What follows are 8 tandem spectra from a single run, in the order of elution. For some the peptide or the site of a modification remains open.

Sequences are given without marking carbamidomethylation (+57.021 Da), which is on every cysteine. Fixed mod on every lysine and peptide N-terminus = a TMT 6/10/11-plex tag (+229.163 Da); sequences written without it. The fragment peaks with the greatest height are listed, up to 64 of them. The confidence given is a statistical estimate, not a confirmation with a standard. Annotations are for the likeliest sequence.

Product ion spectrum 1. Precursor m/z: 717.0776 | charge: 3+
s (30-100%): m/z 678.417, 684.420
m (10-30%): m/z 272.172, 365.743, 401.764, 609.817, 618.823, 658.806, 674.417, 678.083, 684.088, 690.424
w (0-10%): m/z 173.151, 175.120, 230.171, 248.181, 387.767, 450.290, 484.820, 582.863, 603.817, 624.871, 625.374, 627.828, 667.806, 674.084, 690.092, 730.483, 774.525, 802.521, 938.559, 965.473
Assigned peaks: 175.120: y1+ | 730.483: y4+ | 365.743: y4++ | 802.521: b3+ | 401.764: b3++ | 450.290: b4++ | 582.863: b7++ | 624.871: y10-H3PO4++ | 774.525: a3+ | 684.088: parent-H3PO4+++ | 230.171: whole tag | 625.374: y10-H3PO4++ isotope | 684.420: parent-H3PO4+++ isotope
Best match: SKQPPPASS[+79.9663]PTKR at M+1 (tentative); else SKQPPPAS[+79.9663]SPTKR at M+1 (doubtful)

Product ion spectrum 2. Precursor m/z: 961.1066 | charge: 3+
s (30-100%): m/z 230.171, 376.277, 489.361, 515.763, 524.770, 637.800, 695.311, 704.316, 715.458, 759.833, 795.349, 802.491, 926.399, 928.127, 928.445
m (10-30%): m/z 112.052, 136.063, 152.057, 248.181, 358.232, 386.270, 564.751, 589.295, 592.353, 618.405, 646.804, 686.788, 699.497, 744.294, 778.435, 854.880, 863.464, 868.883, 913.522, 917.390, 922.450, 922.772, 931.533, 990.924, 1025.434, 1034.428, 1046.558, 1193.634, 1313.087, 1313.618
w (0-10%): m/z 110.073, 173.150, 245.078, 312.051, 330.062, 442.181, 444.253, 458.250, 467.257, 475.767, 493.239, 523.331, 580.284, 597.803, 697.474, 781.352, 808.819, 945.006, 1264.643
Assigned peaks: 376.277: y1+ | 489.361: y2+ | 618.405: y3+ | 715.458: y4+ | 358.232: y4++ | 802.491: y5+ | 931.533: y6+ | 1046.558: y7+ | 1193.634: y8+ | 386.270: b1+ | 523.331: b2+ | 564.751: b6++ | 686.788: b8++ | 744.294: b9++ | 808.819: b10++ | 913.522: y6-H2O+ | 592.353: b3-H3PO4+ | 778.435: b4-H3PO4+ | 458.250: b5-H3PO4++ | 515.763: b6-H3PO4++ | 580.284: b7-H3PO4++ | 637.800: b8-H3PO4++ | 695.311: b9-H3PO4++ | 759.833: b10-H3PO4++ | 795.349: b11-H3PO4++ | 868.883: b12-H3PO4++ | 926.399: b13-H3PO4++ | 990.924: b14-H3PO4++ | 1034.428: b15-H3PO4++ | 245.078: internal DE | 110.073: imm H | 230.171: whole tag
Best match: RHS[+79.9663]WHDEDDEAFDESPELK at M+1 (confident)
Calculated monoisotopic mass: 2879.2805 Da
Cleavages seen: 14 of 18
Source protein: Protein piccolo (PCLO, Q9Y6V0)

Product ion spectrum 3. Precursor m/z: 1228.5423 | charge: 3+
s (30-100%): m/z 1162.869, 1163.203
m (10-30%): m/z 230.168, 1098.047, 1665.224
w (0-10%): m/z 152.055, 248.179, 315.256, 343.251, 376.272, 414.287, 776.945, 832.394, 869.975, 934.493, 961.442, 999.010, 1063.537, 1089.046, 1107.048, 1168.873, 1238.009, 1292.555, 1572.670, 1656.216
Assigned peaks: 376.272: y1+ | 776.945: y10++ | 869.975: y12++ | 934.493: y13++ | 999.010: y14++ | 1063.537: y15++ | 343.251: b1+ | 414.287: b2+ | 832.394: b5+ | 961.442: b6+ | 1098.047: y16-H3PO4++ | 1292.555: b9-H3PO4+ | 315.256: a1+ | 230.168: whole tag
Best match: IACEEEFS[+79.9663]DS[+79.9663]EEEGEGGRKNSSNFK at M+1 (fairly confident)
Calculated monoisotopic mass: 3681.6152 Da
Cleavages seen: 10 of 24
Source protein: Histone deacetylase 1 (HDAC1, Q13547)

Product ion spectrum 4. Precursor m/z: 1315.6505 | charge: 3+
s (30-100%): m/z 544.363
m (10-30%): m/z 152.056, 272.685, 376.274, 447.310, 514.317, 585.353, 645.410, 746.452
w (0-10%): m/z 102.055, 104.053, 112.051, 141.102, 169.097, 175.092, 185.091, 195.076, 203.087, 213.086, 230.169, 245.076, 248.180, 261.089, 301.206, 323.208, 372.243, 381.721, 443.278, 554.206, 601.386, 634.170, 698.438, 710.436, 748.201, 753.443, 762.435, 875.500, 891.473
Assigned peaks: 376.274: y1+ | 447.310: y2+ | 544.363: y3+ | 272.685: y3++ | 645.410: y4+ | 323.208: y4++ | 141.102: internal PA-CO | 169.097: internal PA | 245.076: internal DE | 102.055: imm E | 104.053: imm M | 230.169: whole tag
Best match: EDEENQEDFDELPLLTFTDGEDMKTPAK at M+1 (tentative)

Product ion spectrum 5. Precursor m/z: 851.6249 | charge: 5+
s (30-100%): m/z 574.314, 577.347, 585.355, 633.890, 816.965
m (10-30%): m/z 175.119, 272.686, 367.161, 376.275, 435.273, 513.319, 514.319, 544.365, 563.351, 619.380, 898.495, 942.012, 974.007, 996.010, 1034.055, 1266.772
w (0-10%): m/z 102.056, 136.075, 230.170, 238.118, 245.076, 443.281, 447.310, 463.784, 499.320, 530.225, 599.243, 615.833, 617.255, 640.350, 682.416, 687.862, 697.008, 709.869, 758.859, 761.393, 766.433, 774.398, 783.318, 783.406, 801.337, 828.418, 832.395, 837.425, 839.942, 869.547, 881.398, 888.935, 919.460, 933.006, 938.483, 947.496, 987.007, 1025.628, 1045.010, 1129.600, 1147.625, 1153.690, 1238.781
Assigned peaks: 175.119: y1+ | 1147.625: y10+ | 574.314: y10++ | 758.859: y13++ | 832.395: y14++ | 888.935: y15++ | 1045.010: y19++ | 697.008: y19+++ | 869.547: b6+ | 435.273: b6++ | 463.784: b7++ | 1025.628: b8+ | 513.319: b8++ | 1153.690: b9+ | 577.347: b9++ | 1266.772: b10+ | 633.890: b10++ | 682.416: b11++ | 816.965: b14++ | 898.495: b15++ | 942.012: b16++ | 1129.600: y10-H2O+ | 615.833: y11-H3PO4++ | 709.869: y13-H3PO4++ | 783.406: y14-H3PO4++ | 839.942: y15-H3PO4++ | 947.496: y18-H3PO4++ | 933.006: b16-H2O++ | 1034.055: b18-H3PO4++ | 1238.781: a10+ | 367.161: internal PPGD | 530.225: internal PPGDY | 617.255: internal PPGDYS | 136.075: imm Y | 230.170: whole tag
Best match: RVVLGDGVQLPPGDYSTT[+79.9663]PGGTLFSTT[+79.9663]PGGTRIIYDR at M+1 (leaning); else RVVLGDGVQLPPGDYS[+79.9663]TTPGGTLFSTT[+79.9663]PGGTRIIYDR at M+1 (doubtful)

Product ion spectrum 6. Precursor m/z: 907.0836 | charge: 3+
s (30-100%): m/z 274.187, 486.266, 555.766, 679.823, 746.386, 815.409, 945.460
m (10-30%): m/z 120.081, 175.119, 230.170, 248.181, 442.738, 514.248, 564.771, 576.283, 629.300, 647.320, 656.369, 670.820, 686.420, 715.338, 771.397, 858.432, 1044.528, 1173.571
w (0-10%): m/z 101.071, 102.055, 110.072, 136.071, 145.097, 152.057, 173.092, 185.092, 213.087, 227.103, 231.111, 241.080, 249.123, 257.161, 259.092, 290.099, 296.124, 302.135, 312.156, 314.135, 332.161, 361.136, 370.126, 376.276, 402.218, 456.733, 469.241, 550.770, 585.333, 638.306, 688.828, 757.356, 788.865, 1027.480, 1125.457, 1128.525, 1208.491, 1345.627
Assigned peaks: 175.119: y1+ | 274.187: y2+ | 486.266: y4+ | 585.333: y5+ | 656.369: y6+ | 771.397: y7+ | 858.432: y8+ | 945.460: y9+ | 1044.528: y10+ | 1173.571: y11+ | 576.283: b4+ | 647.320: b5+ | 746.386: b6+ | 1125.457: b9+ | 257.161: y2-NH3+ | 469.241: y4-NH3+ | 815.409: b7-H3PO4+ | 1027.480: b9-H3PO4+ | 1128.525: b10-H3PO4+ | 1208.491: b10-H2O+ | 145.097: internal TA-CO | 173.092: internal TA | 185.092: internal PD-CO | 213.087: internal PD | 231.111: internal TF-H2O | 249.123: internal TF | 290.099: internal SSD | 296.124: internal PDT-H2O | 302.135: internal TAE | 312.156: internal VPD | 314.135: internal PDT | 361.136: internal SSDA | 102.055: imm E | 120.081: imm F | 230.170: whole tag
Best match: GSSDAVS[+79.9663]PDTFTAEVSSDAVPDVR at M+1 (confident)
Calculated monoisotopic mass: 2717.2272 Da
Cleavages seen: 14 of 23
Source protein: Cell division cycle-associated protein 2 (CDCA2, Q69YH5)

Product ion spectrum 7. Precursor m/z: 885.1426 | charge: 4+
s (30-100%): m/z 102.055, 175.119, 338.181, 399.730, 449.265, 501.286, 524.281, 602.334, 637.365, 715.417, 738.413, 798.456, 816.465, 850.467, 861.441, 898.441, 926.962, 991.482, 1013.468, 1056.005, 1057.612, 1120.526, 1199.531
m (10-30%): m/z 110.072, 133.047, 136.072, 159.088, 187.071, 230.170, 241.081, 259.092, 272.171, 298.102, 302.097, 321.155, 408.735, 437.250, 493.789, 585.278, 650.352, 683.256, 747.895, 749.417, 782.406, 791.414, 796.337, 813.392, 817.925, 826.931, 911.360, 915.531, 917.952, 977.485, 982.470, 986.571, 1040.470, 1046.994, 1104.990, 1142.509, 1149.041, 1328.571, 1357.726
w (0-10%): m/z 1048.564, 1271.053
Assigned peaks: 175.119: y1+ | 338.181: y2+ | 437.250: y3+ | 524.281: y4+ | 637.365: y5+ | 738.413: y6+ | 898.441: y7+ | 1013.468: y8+ | 1142.509: y9+ | 1199.531: y10+ | 1328.571: y11+ | 501.286: b3+ | 602.334: b4+ | 715.417: b5+ | 816.465: b6+ | 915.531: b7+ | 986.571: b8+ | 1057.612: b9+ | 1357.726: b11+ | 747.895: b12++ | 791.414: b13++ | 826.931: b14++ | 1040.470: b17++ | 1104.990: b18++ | 321.155: y2-NH3+ | 798.456: b6-H2O+ | 782.406: b13-H2O++ | 817.925: b14-H2O++ | 861.441: b15-H3PO4++ | 926.962: b16-H3PO4++ | 991.482: b17-H3PO4++ | 1056.005: b18-H3PO4++ | 1120.526: b19-H3PO4++ | 1149.041: b20-H3PO4++ | 187.071: internal EG | 241.081: internal EE-H2O | 259.092: internal EE | 302.097: internal GED | 102.055: imm E | 110.072: imm H | 230.170: whole tag
Best match: VGDTITVAAWNHSAS[+79.9663]MEEEGEDCTLSVYR at M+1 (leaning); else VGDTITVAAWNHS[+79.9663]ASMEEEGEDCTLSVYR at M+1 (doubtful)
Source protein: Leucine zipper protein 1 (LUZP1, Q86V48)

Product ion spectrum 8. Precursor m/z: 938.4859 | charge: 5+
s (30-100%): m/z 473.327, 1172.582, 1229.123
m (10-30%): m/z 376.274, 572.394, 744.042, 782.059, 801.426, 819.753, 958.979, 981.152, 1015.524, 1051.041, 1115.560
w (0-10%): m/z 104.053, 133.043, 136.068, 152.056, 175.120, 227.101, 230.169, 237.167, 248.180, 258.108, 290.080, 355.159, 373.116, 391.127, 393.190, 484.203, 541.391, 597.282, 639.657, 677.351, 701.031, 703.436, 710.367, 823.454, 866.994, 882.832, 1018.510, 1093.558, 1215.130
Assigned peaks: 376.274: y1+ | 473.327: y2+ | 237.167: y2++ | 572.394: y3+ | 703.436: y4+ | 1093.558: y7+ | 801.426: b10++ | 958.979: b13++ | 639.657: b13+++ | 1015.524: b14++ | 677.351: b14+++ | 1051.041: b15++ | 701.031: b15+++ | 1115.560: b16++ | 744.042: b16+++ | 1172.582: b17++ | 782.059: b17+++ | 1229.123: b18++ | 819.753: b18+++ | 1018.510: b23+++ | 227.101: internal PE | 258.108: internal EQ | 290.080: internal CE | 355.159: internal PEQ | 373.116: internal CET-H2O | 391.127: internal CET | 484.203: internal PEQE | 597.282: internal PEQEI | 710.367: internal PEQEIL | 104.053: imm M | 133.043: imm C(cam) | 230.169: whole tag
Best match: EKEERGEAVDEGEIAENLPEQEILIQSVCETMVPK at M+2 (leaning); else EKEERGEAVDEGEIAENLPEQ[+0.9840]EILIQSVCETMVPK at M+1 (doubtful); else EKEERGEAVDEGEIAENLPEQEILIQ[+0.9840]SVCETMVPK at M+1 (doubtful)
Source protein: Cytoplasmic dynein 1 heavy chain 1 (DYNC1H1, Q14204)

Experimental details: The sample originates from Homo sapiens. The study compares two structurally related multi-kinase inhibitors, foretinib and cabozantinib, in lung cancer cells to explain their different anticancer activity. This dataset holds IMAC phosphoproteomics of H1155 cells treated with either drug or DMSO in duplicate, with all six samples combined in one TMT 6-plex pool and split into fractions. Conditions of this sample: strain: NCI-H1155; material: cells; health: lung cancer cell line; dose: 1 µM; time: 3 h; extract: IMAC phosphopeptide enrichment; tmt channels: DMSO vehicle, foretinib, cabozantinib (duplicates each). Digestion of the proteins employed trypsin. Instrument used: Q Exactive.